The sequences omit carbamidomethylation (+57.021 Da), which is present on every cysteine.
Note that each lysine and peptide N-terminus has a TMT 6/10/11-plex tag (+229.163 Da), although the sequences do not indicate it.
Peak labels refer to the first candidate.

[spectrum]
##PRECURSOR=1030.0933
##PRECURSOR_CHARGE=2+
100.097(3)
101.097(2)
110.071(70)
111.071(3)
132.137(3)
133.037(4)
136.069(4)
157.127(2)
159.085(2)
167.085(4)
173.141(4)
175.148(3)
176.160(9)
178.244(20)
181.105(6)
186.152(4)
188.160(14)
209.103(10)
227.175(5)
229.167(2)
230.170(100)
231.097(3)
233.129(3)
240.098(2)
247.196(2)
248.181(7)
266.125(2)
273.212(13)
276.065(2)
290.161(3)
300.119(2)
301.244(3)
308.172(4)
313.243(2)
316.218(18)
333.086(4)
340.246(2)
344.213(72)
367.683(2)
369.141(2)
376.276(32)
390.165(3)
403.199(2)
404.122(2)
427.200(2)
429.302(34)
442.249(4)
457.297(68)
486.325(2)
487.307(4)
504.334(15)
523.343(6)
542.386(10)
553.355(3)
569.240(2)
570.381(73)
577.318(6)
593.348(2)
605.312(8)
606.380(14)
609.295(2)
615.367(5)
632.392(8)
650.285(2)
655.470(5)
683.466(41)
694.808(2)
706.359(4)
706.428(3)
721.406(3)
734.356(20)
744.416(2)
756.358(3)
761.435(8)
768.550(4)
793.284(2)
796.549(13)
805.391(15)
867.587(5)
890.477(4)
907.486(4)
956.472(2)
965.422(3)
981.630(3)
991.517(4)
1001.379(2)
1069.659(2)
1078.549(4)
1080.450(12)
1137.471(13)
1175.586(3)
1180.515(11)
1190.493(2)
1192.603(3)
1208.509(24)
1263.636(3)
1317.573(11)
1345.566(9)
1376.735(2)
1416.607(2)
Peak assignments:
230.170	tag ion
570.381	b3
344.213	b1
457.297	b2
683.466	b4
429.302	a2
376.276	y1
316.218	a1
504.334	y2
796.549	b5
542.386	a3
761.435	y4
632.392	y3
867.587	b6
655.470	a4
615.367	y3-NH3
227.175	internal LL
1078.549	y7
768.550	a5
890.477	y5
991.517	y6
487.307	y2-NH3
1263.636	y9
981.630	b7
553.355	b3-NH3
1192.603	y8
231.097	internal TE
744.416	y4-NH3
486.325	y2-H2O
Proposed peptides:
1. NLLLLANSTEEQQK	0.99
Mods: only the fixed ones
Bonds covered: 13 of 13
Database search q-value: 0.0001
Observed mass: 2058.172 Da
Order taken from the database: none

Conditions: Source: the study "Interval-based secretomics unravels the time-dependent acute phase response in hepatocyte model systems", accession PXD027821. Sample organism: Homo sapiens. Conditions of this sample: material: secretome (cell culture supernatant). Proteins were proteolysed with trypsin. Data were collected on Q Exactive.